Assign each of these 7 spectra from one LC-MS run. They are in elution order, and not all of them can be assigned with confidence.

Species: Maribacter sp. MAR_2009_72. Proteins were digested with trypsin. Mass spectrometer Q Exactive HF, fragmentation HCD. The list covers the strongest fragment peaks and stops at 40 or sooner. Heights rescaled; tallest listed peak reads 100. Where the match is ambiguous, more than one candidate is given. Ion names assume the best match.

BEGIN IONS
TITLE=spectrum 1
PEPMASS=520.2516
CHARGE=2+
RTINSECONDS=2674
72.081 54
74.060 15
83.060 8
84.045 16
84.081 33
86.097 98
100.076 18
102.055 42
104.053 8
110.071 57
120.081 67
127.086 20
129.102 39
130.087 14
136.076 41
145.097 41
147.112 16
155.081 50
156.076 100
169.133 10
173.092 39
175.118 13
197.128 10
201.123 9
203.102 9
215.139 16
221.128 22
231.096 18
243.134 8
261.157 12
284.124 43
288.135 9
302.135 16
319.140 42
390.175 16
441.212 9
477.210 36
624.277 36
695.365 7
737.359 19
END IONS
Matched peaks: y1 at 156.08; y2 at 319.14; y3 at 390.18; y4 at 477.21; y5 at 624.28; y6 at 737.36; b2 at 173.09; b3 at 302.14; b2-H2O at 155.08; b3-H2O at 284.12; a2 at 145.10; internal TE-CO at 203.10; internal EL-CO at 215.14; internal TE at 231.10; internal EL at 243.13; imm(T) at 74.06; imm(E-H2O) at 84.05; imm(L/I) at 86.10; imm(E) at 102.06; imm(H) at 110.07; imm(F) at 120.08; imm(Y) at 136.08
Suggested sequence: ATELFSAYH picked at isotope +1, 0.99

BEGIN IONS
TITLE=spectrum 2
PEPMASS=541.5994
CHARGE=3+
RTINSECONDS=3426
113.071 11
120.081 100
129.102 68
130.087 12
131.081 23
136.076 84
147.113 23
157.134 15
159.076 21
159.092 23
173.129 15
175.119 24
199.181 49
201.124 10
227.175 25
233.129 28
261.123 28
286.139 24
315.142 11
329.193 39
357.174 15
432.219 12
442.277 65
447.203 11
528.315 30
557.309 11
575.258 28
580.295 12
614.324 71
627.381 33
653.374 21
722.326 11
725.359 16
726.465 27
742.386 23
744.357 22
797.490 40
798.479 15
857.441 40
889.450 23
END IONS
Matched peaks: y1 at 175.12; y3 at 329.19; y4 at 442.28; y5 at 557.31; y6 at 614.32; y7 at 742.39; y8 at 889.45; b2 at 159.08; y7-NH3 at 725.36; a2 at 131.08; internal PY-CO at 233.13; internal PY at 261.12; internal GDI at 286.14; internal PYW at 447.20; internal PYWQ at 575.26; internal PYWQF at 722.33; imm(F) at 120.08; imm(Y) at 136.08; imm(W) at 159.09
Suggested sequence: GTPYWQFQGDIGPR picked at isotope +1, 0.99

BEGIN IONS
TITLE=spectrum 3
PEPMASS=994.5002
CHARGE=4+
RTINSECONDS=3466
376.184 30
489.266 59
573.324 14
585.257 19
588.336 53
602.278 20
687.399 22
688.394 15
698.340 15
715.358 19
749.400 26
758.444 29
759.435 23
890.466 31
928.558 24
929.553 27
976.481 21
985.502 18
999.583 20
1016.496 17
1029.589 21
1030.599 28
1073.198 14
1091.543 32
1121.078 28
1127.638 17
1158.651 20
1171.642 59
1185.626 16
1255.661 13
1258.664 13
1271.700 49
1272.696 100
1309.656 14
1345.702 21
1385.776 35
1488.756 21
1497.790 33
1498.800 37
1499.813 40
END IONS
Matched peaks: y5 at 573.32; y13 at 1497.79; y13²⁺ at 749.40; y19³⁺ at 715.36; y20²⁺ at 1121.08; y30³⁺ at 1091.54; y13 M+1 at 1498.80; y13 M+2 at 1499.81
Suggested sequence: GLWGTSVGGEETLTSEKPLPDSAYPSQLQEKNPTEVK picked at isotope +2, 0.60

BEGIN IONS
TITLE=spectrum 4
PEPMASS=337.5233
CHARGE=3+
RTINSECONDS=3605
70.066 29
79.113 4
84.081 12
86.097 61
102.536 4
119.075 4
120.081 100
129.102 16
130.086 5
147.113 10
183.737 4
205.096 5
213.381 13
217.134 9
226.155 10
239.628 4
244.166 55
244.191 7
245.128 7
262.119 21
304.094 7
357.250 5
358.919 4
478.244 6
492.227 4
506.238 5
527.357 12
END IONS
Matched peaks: y1 at 147.11; y2 at 244.17; y3 at 357.25; b2 at 262.12; b4 at 506.24; y1-H2O at 129.10; y1-NH3 at 130.09; y2-H2O at 226.16; a4 at 478.24; internal PF-CO at 217.13; internal PF at 245.13; imm(P) at 70.07; imm(K-NH3) at 84.08; imm(L/I) at 86.10; imm(F) at 120.08
Suggested sequence: FNPFFIPK picked at isotope +1, 0.99

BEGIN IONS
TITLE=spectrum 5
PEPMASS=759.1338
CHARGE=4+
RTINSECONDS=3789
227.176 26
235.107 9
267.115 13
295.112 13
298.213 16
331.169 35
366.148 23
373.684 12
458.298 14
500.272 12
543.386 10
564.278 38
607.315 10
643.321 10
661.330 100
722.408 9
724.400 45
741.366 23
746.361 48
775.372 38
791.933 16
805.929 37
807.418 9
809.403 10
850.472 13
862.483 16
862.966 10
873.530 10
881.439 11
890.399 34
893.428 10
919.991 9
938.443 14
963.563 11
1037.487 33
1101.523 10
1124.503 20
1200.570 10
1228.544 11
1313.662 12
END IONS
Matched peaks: y4 at 564.28; y5 at 661.33; y5²⁺ at 331.17; y6 at 775.37; y7 at 890.40; y9 at 1124.50; b2 at 227.18; b3 at 298.21; b14²⁺ at 724.40; b15²⁺ at 805.93; y5-H2O at 643.32; internal SF at 235.11
Suggested sequence: LLALDKAHLTQGADYINASFDNPPYER picked at isotope +1, 0.70; alternatively LLALDKAHLTQGADYIN(deam)ASFDNPPYER, 0.20
The extra dalton could be deamidation or an isotope peak.

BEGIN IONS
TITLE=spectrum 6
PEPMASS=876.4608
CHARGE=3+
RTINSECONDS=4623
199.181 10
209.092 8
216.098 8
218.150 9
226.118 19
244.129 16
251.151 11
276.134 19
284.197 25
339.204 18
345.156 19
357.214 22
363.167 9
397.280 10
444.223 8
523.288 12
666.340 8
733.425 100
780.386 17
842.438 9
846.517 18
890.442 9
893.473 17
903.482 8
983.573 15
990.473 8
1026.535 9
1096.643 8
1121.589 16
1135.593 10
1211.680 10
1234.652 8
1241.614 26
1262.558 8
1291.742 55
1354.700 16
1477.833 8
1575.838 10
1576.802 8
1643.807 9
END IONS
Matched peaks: y2 at 218.15; y5 at 523.29; y7 at 733.43; y8 at 846.52; y9 at 983.57; y10 at 1096.64; y11 at 1211.68; y14 at 1576.80; y18²⁺ at 1026.54; y20²⁺ at 1135.59; b2 at 244.13; b3 at 357.21; b8 at 903.48; b14 at 1643.81; y14-NH3²⁺ at 780.39; b2-H2O at 226.12; b3-H2O at 339.20; internal SQ at 216.10; internal IH at 251.15; internal GFA at 276.13
Suggested sequence: DKLFASQLFSN(deam)YDIHIPITGFAK picked at isotope +1, 0.80; alternatively DKLFASQLFSNYDIHIPITGFAK picked at isotope +2, 0.10
The extra dalton could be deamidation or an isotope peak.

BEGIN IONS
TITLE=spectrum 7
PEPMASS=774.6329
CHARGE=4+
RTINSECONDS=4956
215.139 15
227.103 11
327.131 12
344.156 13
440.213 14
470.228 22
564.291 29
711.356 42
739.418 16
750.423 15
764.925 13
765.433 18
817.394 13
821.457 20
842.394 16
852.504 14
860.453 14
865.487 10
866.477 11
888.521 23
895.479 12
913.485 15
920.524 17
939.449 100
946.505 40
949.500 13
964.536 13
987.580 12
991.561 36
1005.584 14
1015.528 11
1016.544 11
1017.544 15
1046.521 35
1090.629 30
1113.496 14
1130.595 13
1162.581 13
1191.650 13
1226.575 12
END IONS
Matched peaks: y6 at 564.29; y7 at 711.36; y8 at 842.39; y9 at 939.45; y9²⁺ at 470.23; b7 at 817.39
Suggested sequence: LSWADLMILTGNVAHESM(ox)GLPMFGFAGGR picked at isotope +1, 0.50; alternatively LSWADLM(ox)ILTGNVAHESMGLPMFGFAGGR picked at isotope +1, 0.05
Positional isomers that this scan does not fully resolve.